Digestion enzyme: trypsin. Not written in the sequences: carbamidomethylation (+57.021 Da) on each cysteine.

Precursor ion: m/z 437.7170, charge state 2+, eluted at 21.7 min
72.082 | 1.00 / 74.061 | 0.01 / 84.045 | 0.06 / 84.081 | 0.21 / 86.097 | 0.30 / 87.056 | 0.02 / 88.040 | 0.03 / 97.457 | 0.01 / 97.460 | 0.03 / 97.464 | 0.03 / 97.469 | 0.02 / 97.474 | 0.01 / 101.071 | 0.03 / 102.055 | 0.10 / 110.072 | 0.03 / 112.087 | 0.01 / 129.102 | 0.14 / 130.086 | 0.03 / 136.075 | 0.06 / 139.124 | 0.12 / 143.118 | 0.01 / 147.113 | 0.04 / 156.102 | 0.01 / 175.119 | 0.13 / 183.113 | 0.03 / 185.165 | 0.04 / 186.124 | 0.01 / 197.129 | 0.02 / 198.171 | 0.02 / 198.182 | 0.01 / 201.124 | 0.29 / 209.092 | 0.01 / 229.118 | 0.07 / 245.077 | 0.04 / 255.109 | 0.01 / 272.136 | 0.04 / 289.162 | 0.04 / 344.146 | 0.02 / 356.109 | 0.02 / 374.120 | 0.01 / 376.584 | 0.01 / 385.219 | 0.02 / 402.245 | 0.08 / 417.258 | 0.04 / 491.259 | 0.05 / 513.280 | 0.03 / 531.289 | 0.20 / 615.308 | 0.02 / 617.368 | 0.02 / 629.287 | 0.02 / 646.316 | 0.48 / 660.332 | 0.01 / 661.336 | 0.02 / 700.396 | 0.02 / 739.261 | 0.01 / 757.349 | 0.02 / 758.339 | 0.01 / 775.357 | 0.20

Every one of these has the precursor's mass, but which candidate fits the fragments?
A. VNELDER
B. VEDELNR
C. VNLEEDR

It is B, VEDELNR. How many b and y ions match? 2 for A, 8 for B and 2 for C.

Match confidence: high, 99%
What each peak is: immonium V = 72.082, immonium E-H2O = 84.045, immonium L/I = 86.097, immonium N = 87.056, immonium D = 88.040, immonium E = 102.055, immonium R-NH3 = 112.087, y1 = 175.119, a2 = 201.124, b2 = 229.118, internal-ED = 245.077, y2-NH3 = 272.136, y2 = 289.162, b3 = 344.146, internal-EDE-H2O = 356.109, internal-EDE = 374.120, y3-NH3 = 385.219, y3 = 402.245, y4-H2O = 513.280, y4 = 531.289, y5-NH3 = 629.287, y5 = 646.316, y6-H2O = 757.349, y6-NH3 = 758.339, y6 = 775.357